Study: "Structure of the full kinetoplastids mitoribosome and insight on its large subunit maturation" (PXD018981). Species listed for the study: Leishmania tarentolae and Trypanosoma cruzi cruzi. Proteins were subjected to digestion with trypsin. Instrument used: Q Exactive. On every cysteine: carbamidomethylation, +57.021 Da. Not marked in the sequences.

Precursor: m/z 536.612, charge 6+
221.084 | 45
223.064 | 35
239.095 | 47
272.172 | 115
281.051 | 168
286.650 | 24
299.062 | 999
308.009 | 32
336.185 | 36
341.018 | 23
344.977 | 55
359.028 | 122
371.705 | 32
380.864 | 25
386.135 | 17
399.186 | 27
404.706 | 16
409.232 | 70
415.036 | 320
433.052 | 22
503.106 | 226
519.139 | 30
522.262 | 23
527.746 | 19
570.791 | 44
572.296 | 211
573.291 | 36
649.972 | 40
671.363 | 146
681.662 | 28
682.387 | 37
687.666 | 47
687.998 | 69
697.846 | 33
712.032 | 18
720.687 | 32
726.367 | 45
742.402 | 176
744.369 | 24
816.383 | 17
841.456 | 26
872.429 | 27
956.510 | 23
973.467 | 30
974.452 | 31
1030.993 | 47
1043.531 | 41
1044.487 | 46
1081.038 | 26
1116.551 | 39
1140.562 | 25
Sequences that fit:
* LSILTRPVDCSDCKVKTTPSDVAVYHPR (good)
Formula: C138H228N40O44S2
Theoretical neutral mass: 3213.6275 Da
Intensity explained: 27%
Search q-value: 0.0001
Taxon: Trypanosoma cruzi
Neutral mass: 3213.628 Da
Ions assigned:
y2: 272.172
y3: 409.232
y4: 572.296
y4^2+: 286.650
y5: 671.363
y5^2+: 336.185
y6: 742.402
y6^2+: 371.705
y7: 841.456
y8: 956.510
y9: 1043.531
y9^2+: 522.262
y10: 1140.562
y10^2+: 570.791
y10^3+: 380.864
int(PSDV): 399.186